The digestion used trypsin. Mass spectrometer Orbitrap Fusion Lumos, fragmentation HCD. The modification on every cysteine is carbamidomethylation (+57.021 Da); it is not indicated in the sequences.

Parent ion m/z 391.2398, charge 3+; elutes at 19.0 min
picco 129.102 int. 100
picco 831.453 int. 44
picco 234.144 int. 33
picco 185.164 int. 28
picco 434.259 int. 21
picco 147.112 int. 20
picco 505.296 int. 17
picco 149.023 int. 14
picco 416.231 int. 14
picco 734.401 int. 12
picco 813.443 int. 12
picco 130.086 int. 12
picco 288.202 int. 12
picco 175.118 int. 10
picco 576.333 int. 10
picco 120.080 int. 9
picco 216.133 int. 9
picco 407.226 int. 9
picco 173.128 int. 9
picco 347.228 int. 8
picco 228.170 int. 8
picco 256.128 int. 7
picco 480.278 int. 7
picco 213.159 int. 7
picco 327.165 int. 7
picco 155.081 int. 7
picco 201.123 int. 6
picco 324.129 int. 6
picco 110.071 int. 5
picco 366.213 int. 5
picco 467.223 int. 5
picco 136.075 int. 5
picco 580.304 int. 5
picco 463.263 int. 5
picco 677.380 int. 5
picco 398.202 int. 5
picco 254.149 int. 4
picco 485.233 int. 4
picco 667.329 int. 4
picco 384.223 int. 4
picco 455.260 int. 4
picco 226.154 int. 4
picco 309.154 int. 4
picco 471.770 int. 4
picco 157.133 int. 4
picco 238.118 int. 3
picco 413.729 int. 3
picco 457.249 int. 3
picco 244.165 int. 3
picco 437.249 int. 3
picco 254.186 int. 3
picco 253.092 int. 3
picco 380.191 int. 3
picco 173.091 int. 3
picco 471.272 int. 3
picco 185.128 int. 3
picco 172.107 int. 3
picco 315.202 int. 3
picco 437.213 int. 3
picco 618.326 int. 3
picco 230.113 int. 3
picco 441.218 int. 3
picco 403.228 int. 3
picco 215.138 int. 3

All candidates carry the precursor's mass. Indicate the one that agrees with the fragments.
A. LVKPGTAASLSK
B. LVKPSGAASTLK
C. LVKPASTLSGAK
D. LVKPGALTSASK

A
In terms of matched b and y ions, the counts are 12 for A, 6 for B, 7 for C and 8 for D.

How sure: 0.99
Identified fragments: y1-H2O+ at 129.102; y9+ at 831.453; y2+ at 234.144; a2+ at 185.164; y4+ at 434.259; y1+ at 147.112; y5+ at 505.296; y9++ at 416.231; y8+ at 734.401; y9-H2O+ at 813.443; y1-NH3+ at 130.086; y6+ at 576.333; y2-H2O+ at 216.133; y9-H2O++ at 407.226; internal SL-CO at 173.128; y3+ at 347.228; internal VK at 228.170; internal PGT at 256.128; y10++ at 480.278; b2+ at 213.159; internal PGTA at 327.165; internal PG at 155.081; internal SL at 201.123; y7+ at 677.380; internal PGTAA at 398.202; internal PGTAAS at 485.233; internal KPGT at 384.223; internal KP at 226.154; internal PGT-H2O at 238.118; internal TA at 173.091; y10-H2O++ at 471.272; internal GTA at 230.113